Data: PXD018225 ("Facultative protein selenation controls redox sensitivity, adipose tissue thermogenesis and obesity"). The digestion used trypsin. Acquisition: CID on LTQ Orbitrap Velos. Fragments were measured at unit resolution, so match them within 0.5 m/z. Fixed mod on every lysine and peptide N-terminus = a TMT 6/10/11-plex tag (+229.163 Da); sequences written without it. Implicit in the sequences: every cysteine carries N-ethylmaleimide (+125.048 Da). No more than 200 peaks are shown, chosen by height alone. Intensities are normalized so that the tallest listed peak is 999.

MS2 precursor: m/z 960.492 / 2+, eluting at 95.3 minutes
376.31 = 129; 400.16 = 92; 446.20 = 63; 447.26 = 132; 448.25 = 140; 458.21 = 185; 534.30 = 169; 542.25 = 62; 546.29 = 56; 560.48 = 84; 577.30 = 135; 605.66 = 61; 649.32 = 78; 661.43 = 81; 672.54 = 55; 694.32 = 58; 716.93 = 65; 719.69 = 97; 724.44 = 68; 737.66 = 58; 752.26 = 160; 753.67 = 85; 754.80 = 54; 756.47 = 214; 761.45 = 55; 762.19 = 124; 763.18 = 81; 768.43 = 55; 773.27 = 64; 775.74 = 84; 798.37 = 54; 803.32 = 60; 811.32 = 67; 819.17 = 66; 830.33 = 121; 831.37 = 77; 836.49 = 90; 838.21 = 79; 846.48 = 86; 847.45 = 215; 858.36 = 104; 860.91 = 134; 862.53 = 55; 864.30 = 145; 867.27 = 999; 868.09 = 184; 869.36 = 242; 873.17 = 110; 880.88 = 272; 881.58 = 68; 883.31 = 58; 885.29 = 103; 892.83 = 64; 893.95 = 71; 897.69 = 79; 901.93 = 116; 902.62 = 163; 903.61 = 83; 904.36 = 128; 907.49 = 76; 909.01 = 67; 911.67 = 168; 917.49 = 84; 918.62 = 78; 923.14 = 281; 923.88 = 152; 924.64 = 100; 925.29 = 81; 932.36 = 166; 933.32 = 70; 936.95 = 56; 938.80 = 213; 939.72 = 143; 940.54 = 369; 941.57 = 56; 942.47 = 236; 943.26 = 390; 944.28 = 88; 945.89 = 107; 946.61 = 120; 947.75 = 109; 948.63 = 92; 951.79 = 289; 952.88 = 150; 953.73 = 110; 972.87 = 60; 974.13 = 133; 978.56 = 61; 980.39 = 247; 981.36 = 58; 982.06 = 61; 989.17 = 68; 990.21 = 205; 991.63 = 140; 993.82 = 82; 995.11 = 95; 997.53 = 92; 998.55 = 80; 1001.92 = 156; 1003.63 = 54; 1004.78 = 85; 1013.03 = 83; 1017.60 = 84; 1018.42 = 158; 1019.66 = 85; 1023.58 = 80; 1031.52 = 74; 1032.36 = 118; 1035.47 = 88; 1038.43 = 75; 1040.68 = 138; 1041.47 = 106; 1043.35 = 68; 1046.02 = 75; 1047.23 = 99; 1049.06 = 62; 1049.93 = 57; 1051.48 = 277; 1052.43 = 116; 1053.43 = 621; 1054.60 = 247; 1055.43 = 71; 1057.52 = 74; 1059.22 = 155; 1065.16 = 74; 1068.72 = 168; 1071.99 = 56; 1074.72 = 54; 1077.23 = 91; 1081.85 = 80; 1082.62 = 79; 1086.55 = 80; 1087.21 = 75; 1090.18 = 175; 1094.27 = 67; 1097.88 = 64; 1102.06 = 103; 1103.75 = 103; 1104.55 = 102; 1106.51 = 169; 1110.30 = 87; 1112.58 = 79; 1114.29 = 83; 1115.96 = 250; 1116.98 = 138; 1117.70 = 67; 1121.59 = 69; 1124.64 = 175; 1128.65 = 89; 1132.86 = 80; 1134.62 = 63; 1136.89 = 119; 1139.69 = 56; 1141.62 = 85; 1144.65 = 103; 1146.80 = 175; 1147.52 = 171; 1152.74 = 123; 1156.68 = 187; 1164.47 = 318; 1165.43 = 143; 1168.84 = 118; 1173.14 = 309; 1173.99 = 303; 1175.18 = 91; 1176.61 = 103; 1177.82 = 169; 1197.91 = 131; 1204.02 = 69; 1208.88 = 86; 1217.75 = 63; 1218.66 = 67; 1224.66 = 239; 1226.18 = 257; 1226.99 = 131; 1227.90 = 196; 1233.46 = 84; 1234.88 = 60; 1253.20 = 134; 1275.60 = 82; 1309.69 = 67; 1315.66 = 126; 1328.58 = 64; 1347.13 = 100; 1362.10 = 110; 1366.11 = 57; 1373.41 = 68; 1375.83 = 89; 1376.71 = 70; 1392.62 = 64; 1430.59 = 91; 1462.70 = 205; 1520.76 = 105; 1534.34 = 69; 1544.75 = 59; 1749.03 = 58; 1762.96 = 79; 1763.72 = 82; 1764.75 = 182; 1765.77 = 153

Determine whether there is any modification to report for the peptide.
None.

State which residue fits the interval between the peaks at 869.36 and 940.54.
A gap of 71.18 fits alanine (A), residue mass 71.04.

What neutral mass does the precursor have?
1918.969 Da, which is the difference m/z − 1.00728 multiplied by 2.

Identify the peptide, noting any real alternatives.
CFFDIAINNQPAGR
How sure: 0.99
Runners-up: none

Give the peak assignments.
y4 = 400.16, y8 = 869.36, y9 = 940.54, y10 = 1053.43, y12 = 1315.66, y13 = 1462.70, b1 = 458.21, b3 = 752.26, b4 = 867.27, b5 = 980.39, b6 = 1051.48, b7 = 1164.47, b9 = 1392.62, b10 = 1520.76, a2 = 577.30, b4 13C = 868.09, y9 13C = 941.57, b5 13C = 981.36, b6 13C = 1052.43, y10 13C = 1054.60, b7 13C = 1165.43

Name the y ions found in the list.
y4, y8, y9, y10, y12 and y13.

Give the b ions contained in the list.
b1, b3, b4, b5, b6, b7, b9 and b10.

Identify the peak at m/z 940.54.
m/z: 940.54 | Ion: y9 | Description: the last 9 residues (AINNQPAGR), charge 1+

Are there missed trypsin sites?
None.